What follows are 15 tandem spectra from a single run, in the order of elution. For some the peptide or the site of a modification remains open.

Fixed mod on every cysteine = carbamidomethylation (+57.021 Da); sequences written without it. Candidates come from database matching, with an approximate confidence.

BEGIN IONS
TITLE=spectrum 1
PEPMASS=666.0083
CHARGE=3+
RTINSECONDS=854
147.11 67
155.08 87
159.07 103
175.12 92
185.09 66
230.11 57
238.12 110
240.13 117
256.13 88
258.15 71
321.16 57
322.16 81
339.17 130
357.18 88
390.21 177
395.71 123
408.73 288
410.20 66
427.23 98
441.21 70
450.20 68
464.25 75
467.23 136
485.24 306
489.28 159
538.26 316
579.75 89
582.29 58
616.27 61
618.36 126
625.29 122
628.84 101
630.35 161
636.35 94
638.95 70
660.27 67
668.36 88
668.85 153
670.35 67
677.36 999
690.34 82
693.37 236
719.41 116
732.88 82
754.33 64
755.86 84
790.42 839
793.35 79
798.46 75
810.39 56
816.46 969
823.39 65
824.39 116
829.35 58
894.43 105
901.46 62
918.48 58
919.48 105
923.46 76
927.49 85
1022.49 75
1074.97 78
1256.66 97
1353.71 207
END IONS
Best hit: GTPSATQPPGSAQPTGSAGAKK
Confidence: fairly confident, 90%
Theoretical neutral mass: 1995.0021 Da
Stretches of unproven order: G1-T2, S4-Q7, P9-G10, S11-Q13, G16-K21
Marked peaks:
- 677.36: y15²⁺
- 816.46: y9
- 538.26: int(PPGSAQ)
- 485.24: int(PSATQ)
- 408.73: y9²⁺
- 1353.71: y15
- 668.85: y15-NH3²⁺
- 339.17: int(PPGS)
- 618.36: y7
- 625.29: b7-H2O
- 719.41: y8
- 238.12: b3-H2O
- 919.48: y20²⁺
- 894.43: b10
- 159.07: b2
- 628.84: y14²⁺
- 1256.66: y14
- 256.13: b3
- 668.36: y15-H2O²⁺
- 357.18: int(TPSA)
- 927.49: y10-NH3
- 732.88: y16-NH3²⁺
- 798.46: y9-H2O
- 464.25: y10-NH3²⁺
- 441.21: int(PGSAQ)
- 147.11: y1
- 410.20: int(PPGSA)
- 185.09: int(PS)
- 582.29: int(PSATQP)
- 230.11: int(TQ)

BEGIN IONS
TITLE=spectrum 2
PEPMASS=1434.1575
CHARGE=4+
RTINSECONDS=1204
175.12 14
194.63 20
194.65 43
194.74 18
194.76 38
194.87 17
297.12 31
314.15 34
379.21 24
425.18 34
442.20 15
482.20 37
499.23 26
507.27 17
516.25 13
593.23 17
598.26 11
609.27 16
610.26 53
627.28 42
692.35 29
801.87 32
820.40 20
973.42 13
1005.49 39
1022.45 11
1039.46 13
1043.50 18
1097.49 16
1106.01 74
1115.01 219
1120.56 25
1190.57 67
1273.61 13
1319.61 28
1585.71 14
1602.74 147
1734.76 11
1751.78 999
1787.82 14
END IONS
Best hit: no confident match

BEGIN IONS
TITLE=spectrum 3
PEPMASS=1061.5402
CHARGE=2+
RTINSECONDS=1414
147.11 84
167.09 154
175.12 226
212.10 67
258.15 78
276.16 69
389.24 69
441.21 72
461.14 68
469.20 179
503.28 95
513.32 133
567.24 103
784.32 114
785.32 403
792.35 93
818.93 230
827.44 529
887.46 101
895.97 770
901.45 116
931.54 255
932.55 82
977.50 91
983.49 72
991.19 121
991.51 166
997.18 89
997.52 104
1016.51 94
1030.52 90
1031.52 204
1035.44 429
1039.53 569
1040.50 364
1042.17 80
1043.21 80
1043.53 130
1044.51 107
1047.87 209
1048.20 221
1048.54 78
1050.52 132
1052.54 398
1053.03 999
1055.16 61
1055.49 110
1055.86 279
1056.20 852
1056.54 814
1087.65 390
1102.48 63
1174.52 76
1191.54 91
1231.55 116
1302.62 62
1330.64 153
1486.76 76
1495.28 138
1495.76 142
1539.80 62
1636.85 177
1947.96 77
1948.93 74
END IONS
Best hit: TTEHPPEQDRPGVIGSVFR
Confidence: fairly confident, 90%
Theoretical neutral mass: 2121.0603 Da
Stretches of unproven order: T1-E3, P5-E7, Q8-D9, P11-F18
Marked peaks:
- 1053.03: parent-NH3²⁺
- 895.97: y16²⁺
- 827.44: y15²⁺
- 1035.44: b9
- 1052.54: parent-H2O²⁺
- 1087.65: y10
- 931.54: y9
- 818.93: y15-NH3²⁺
- 175.12: y1
- 469.20: b4
- 1636.85: y15-NH3
- 567.24: int(PPEQD)
- 887.46: y16-NH3²⁺
- 792.35: b7
- 1191.54: b10
- 258.15: int(IGS)
- 1947.96: b18
- 1174.52: b10-NH3
- 441.21: a4
- 1539.80: y14-NH3

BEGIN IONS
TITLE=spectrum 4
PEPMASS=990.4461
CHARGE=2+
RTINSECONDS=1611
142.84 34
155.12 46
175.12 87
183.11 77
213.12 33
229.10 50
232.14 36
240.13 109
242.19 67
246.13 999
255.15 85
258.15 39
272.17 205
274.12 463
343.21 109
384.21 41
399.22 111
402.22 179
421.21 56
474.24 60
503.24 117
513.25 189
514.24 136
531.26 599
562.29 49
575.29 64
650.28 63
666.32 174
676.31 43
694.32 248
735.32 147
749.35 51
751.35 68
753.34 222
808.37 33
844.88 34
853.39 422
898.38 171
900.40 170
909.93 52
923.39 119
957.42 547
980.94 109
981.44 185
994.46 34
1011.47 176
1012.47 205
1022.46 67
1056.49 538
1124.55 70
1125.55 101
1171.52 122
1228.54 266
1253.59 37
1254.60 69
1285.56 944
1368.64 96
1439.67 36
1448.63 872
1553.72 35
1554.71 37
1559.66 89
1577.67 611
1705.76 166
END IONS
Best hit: unidentified
Several fragments fit a peptide of similar m/z: CLKEYGGDVGFSYCAPR, charge 2, m/z 989.94; its peaks: y1 175.12, y2 272.17, b2 274.12, y3 343.21, b3 402.22, b4 531.26, b5 694.32, b6 751.35, y6 753.34, b7 808.37, b8 923.39, y8 957.42, b9 1022.46, y9 1056.49, y10 1171.52, y11 1228.54, y12 1285.56, y13 1448.63, y14 1577.67, y15 1705.76

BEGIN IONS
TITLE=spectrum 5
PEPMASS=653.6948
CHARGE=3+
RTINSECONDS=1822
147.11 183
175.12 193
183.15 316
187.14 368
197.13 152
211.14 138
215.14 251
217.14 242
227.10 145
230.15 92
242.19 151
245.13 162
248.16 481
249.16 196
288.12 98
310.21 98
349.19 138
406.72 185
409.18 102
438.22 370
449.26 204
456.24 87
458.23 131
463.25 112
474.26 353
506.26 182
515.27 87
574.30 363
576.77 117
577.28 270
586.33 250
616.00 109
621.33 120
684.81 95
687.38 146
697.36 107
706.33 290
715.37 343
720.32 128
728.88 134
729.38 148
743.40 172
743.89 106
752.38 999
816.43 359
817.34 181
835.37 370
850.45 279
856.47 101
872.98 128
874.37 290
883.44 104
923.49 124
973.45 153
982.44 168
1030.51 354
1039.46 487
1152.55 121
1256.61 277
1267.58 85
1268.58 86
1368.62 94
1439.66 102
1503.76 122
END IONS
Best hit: ITIKPQTDRWVFPETK
Confidence: confident, 99%
Theoretical neutral mass: 1958.0625 Da
Stretches of unproven order: P5-V11, P13-E14
Marked peaks:
- 752.38: y12²⁺
- 248.16: y2
- 187.14: a2
- 816.43: y13²⁺
- 474.26: y4
- 215.14: b2
- 147.11: y1
- 197.13: b2-H2O
- 872.98: y14²⁺
- 923.49: y15²⁺
- 1503.76: y12
- 621.33: y5
- 616.00: y15³⁺
- 310.21: b3-H2O
- 230.15: y2-H2O

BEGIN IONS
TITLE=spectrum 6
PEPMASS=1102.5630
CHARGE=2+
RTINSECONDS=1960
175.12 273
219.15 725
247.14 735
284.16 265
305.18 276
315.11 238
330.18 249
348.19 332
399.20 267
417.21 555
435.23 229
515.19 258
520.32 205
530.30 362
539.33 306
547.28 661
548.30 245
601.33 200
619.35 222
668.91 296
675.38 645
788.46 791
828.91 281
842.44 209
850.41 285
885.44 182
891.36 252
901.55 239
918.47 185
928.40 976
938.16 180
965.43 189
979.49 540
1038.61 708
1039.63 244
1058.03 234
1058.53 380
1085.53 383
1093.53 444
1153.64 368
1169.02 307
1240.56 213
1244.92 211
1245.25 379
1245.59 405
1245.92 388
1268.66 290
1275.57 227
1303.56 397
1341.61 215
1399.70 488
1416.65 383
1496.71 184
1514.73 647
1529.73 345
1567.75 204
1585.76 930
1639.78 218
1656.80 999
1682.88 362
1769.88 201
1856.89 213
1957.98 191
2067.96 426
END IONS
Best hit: FVTSLAADMDDHILKNQSKA
Confidence: confident, 99%
Theoretical neutral mass: 2203.0943 Da
From protein: (thale cress) hypothetical protein (At1g14950, A0A178W9B3)
Stretches of unproven order: F1-V2, N16-Q17, S18-K19
Marked peaks:
- 1656.80: y15
- 1585.76: y14
- 788.46: y7
- 247.14: b2
- 219.15: a2
- 1038.61: y9
- 547.28: y5
- 1514.73: y13
- 675.38: y6
- 417.21: b4-H2O
- 979.49: y18²⁺
- 1399.70: y12
- 1303.56: b12
- 1416.65: b13
- 1058.53: b19²⁺ isotope
- 1153.64: y10
- 530.30: b5-H2O
- 1529.73: b14
- 348.19: b3
- 1268.66: y11
- 828.91: y15²⁺
- 305.18: y3
- 330.18: b3-H2O
- 548.30: b5
- 901.55: y8
- 1058.03: b19²⁺
- 435.23: b4
- 1275.57: a12
- 619.35: b6
- 1639.78: y15-NH3
- 1567.75: y14-H2O
- 1769.88: y16
- 601.33: b6-H2O
- 1957.98: y18
- 1496.71: y13-H2O
- 885.44: y16²⁺

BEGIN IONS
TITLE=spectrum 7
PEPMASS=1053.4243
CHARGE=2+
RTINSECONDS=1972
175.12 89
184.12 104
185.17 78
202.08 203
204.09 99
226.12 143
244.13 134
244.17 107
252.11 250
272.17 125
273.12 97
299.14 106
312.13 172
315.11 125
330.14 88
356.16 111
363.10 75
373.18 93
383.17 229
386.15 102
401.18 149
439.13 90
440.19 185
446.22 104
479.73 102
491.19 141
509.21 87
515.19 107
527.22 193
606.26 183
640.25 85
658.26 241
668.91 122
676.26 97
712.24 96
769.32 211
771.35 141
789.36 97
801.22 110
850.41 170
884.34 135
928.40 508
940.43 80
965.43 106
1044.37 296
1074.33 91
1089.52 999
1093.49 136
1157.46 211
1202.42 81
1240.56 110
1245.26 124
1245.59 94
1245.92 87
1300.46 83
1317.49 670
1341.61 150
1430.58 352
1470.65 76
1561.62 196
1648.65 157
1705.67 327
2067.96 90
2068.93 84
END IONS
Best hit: SGGAGAGSMICLCDYCSDKP
Confidence: confident, 99%
Theoretical neutral mass: 2104.8322 Da
From protein: Defensin-like protein 193 (ATTI2, O22866)
Stretches of unproven order: S1-G3, S17-D18, K19-P20
Marked peaks:
- 1317.49: y10
- 1430.58: y11
- 1705.67: y14
- 1044.37: y8
- 658.26: b9-H2O
- 383.17: b6-H2O
- 769.32: y6
- 1157.46: y9
- 202.08: b3
- 1561.62: y12
- 527.22: b8-H2O
- 440.19: b7-H2O
- 606.26: y5
- 312.13: b5-H2O
- 1648.65: y13
- 401.18: b6
- 491.19: int(CSDK)
- 771.35: b10-H2O
- 884.34: y7
- 244.13: int(DK)
- 244.17: y2
- 446.22: y4
- 273.12: b4
- 789.36: b10
- 373.18: a6
- 439.13: int(CDY)
- 330.14: b5
- 1300.46: y10-NH3
- 363.10: int(CSD)

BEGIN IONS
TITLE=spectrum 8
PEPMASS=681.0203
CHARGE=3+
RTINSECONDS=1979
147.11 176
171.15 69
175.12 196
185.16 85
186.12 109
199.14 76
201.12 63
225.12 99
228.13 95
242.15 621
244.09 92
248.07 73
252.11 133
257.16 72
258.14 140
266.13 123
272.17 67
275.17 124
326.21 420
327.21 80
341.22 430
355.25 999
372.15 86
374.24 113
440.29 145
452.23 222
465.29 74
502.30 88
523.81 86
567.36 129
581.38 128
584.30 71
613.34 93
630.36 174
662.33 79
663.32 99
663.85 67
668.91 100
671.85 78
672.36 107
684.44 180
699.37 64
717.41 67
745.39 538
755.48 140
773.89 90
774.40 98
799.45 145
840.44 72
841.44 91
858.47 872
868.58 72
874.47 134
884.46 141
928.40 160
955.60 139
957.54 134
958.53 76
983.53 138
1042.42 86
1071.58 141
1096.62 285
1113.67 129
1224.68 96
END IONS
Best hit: none found

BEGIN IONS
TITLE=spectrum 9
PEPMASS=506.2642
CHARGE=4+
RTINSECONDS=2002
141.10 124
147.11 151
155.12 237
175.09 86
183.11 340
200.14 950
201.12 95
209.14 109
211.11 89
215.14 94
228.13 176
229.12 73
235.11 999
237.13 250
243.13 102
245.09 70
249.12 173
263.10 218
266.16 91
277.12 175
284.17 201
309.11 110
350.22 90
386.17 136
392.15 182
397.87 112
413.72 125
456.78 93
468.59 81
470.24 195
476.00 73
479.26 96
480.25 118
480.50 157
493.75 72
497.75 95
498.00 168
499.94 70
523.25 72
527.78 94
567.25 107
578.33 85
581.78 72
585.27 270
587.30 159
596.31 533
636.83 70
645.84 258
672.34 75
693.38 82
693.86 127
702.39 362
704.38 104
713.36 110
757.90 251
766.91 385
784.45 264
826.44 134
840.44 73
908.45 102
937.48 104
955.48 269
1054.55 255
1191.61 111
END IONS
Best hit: NLDFELVHVELKDGEHK
Confidence: confident, 99%
Theoretical neutral mass: 2021.0218 Da
Stretches of unproven order: N1-L2, G14-E15
Marked peaks:
- 235.11: int(DF-CO)
- 200.14: a2
- 596.31: y10²⁺
- 766.91: y13²⁺
- 702.39: y12²⁺
- 585.27: y5
- 955.48: y8
- 645.84: y11²⁺
- 1054.55: y9
- 757.90: y13-H2O²⁺
- 237.13: int(VH)
- 263.10: int(DF)
- 284.17: y2
- 470.24: y4
- 392.15: int(DFE)
- 228.13: b2
- 277.12: int(FE)
- 249.12: int(FE-CO)
- 587.30: y10-H2O²⁺
- 147.11: y1
- 826.44: y7
- 413.72: y7²⁺
- 397.87: y10³⁺
- 1191.61: y10
- 713.36: y6
- 209.14: int(VH-CO)
- 567.25: y5-H2O
- 937.48: y8-H2O
- 243.13: int(EL)
- 479.26: int(ELVH)
- 201.12: int(LD-CO)
- 215.14: int(EL-CO)
- 527.78: y9²⁺
- 266.16: y2-H2O
- 350.22: int(LVH)
- 211.11: b2-NH3
- 693.38: y12-H2O²⁺
- 468.59: y12³⁺
- 840.44: y14²⁺
- 229.12: int(LD)
- 636.83: y11-H2O²⁺

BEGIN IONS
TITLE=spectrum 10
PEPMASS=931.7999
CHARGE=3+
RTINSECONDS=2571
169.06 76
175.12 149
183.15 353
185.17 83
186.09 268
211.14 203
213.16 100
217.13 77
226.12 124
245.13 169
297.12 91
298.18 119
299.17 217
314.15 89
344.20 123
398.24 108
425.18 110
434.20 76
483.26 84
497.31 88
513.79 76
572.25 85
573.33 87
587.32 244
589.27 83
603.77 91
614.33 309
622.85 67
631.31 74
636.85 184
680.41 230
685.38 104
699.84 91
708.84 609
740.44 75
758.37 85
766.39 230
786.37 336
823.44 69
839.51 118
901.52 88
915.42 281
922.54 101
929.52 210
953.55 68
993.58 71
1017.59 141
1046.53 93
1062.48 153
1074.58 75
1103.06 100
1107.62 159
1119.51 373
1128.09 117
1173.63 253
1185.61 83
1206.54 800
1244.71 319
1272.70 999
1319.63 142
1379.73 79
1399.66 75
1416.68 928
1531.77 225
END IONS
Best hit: unknown

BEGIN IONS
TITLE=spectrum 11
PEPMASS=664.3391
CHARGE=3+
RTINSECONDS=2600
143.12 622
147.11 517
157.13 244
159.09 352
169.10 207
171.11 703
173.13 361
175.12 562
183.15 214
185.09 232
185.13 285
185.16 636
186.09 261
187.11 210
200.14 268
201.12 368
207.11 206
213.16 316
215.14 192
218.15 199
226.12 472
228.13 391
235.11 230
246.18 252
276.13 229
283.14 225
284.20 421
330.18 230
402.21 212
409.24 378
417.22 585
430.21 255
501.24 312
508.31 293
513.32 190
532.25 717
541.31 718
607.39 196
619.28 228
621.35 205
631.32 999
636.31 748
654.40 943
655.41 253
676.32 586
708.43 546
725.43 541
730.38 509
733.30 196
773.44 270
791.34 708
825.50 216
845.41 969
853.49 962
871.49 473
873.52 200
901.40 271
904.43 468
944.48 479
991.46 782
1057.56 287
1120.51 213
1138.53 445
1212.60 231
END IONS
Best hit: RGDIVLAQFSLDNSWNR
Confidence: fairly confident, 90%
Theoretical neutral mass: 1990.0021 Da
Stretches of unproven order: R1-V5, N13-N16
Marked peaks:
- 853.49: b8
- 654.40: b6
- 991.46: y8
- 541.31: b5
- 791.34: y6
- 676.32: y5
- 175.12: y1
- 725.43: b7
- 904.43: y7
- 1138.53: y9
- 284.20: int(VLA)
- 159.09: W immonium
- 825.50: a8
- 1120.51: y9-H2O

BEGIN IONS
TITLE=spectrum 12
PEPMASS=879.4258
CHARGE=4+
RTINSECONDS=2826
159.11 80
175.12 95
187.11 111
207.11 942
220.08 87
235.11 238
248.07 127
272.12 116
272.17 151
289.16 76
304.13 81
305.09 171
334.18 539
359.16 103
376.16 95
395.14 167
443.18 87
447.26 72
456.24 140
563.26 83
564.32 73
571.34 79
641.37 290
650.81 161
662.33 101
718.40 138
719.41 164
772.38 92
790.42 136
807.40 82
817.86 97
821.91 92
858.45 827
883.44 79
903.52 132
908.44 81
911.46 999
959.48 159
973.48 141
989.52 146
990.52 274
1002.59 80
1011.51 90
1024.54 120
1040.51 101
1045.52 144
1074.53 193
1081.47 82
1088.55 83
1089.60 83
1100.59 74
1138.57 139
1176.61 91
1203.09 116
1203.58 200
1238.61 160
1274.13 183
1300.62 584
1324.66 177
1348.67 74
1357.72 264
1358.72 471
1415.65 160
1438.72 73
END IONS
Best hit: no reliable match

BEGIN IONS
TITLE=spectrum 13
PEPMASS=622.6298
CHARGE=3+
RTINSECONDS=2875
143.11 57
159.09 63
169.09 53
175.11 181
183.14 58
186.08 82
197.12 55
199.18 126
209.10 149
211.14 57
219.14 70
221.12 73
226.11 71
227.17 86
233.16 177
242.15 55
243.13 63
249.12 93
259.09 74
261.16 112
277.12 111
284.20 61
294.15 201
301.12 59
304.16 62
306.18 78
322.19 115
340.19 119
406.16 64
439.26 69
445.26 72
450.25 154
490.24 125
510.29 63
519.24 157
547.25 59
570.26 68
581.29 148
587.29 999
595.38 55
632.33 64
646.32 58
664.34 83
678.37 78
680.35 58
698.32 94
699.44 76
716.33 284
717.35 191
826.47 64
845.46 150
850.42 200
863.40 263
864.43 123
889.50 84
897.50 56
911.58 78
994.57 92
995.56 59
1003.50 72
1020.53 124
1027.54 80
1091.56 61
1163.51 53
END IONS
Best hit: LFEEIAGNEFEPWER
Confidence: confident, 99%
Theoretical neutral mass: 1864.8632 Da
From protein: Protein ADP-ribosyltransferase PARP3 (PARP3, Q9FK91)
Stretches of unproven order: L1-F2, G7-E9, E14-R15
Marked peaks:
- 587.29: y4
- 716.33: y5
- 863.40: y6
- 294.15: y4²⁺
- 519.24: b4
- 490.24: y3
- 261.16: b2
- 698.32: y5-H2O
- 570.26: y4-NH3
- 406.16: int(FEE)
- 632.33: b5
- 304.16: y2
- 301.12: int(GNE)
- 1163.51: y9

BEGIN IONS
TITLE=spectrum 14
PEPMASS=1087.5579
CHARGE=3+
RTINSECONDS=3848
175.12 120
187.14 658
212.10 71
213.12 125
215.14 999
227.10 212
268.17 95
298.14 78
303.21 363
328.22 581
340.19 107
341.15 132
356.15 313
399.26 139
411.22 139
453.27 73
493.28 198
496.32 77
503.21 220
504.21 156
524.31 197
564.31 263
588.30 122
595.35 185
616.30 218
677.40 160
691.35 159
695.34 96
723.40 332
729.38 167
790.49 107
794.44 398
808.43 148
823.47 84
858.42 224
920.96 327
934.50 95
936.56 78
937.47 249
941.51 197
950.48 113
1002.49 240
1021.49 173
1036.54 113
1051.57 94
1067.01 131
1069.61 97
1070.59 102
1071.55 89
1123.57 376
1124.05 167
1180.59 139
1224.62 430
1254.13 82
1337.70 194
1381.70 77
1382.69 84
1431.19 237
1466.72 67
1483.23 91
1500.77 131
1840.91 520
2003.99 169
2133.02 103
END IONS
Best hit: no confident match

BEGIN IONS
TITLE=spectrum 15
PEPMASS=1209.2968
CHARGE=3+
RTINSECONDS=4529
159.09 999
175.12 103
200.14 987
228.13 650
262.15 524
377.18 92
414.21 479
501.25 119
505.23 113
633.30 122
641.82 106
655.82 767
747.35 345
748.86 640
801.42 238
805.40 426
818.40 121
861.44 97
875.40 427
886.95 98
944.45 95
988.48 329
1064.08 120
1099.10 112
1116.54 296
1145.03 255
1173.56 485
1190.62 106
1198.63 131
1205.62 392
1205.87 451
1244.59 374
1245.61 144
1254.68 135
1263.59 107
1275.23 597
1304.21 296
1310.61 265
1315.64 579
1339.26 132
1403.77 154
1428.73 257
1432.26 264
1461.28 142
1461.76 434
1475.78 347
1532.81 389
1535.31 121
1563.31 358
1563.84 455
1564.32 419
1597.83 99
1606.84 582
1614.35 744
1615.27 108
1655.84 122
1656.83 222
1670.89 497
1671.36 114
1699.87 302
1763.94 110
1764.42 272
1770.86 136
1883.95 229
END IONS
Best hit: NLWSGFDAQVIAQALKIDVQLAQQLQNQQDSR
Confidence: confident, 99%
Theoretical neutral mass: 3624.8649 Da
Stretches of unproven order: N1-L2, G5-F6, A8-Q9, I11-K16, V19-Q20
Marked peaks:
- 159.09: W immonium
- 200.14: a2
- 228.13: b2
- 1606.84: y29²⁺
- 1315.64: y11
- 262.15: y2
- 414.21: b3
- 875.40: y7
- 1244.59: y10
- 1563.31: y28²⁺
- 747.35: y6
- 988.48: y8
- 1699.87: y30²⁺
- 1304.21: y23²⁺
- 1116.54: y9
- 1428.73: y12
- 1883.95: y16
- 1403.77: y25²⁺
- 1461.28: y26²⁺
- 1770.86: y15
- 1254.68: y22²⁺
- 1655.84: y14
- 633.30: y5
- 501.25: b4
- 505.23: y4
- 175.12: y1
- 1597.83: y29-H2O²⁺
- 377.18: y3

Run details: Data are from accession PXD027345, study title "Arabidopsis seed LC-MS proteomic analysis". Biological source: Arabidopsis thaliana. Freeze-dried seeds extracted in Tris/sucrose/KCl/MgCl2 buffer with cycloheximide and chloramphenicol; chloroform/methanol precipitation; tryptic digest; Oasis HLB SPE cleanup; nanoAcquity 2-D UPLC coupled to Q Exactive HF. Conditions of this sample: strain: Columbia-0; material: germinating seeds; genotype: wild type; extract: total protein, chloroform/methanol precipitation, tryptic digest. Digestion of the proteins employed trypsin. Instrument = Q Exactive HF; fragmentation = HCD.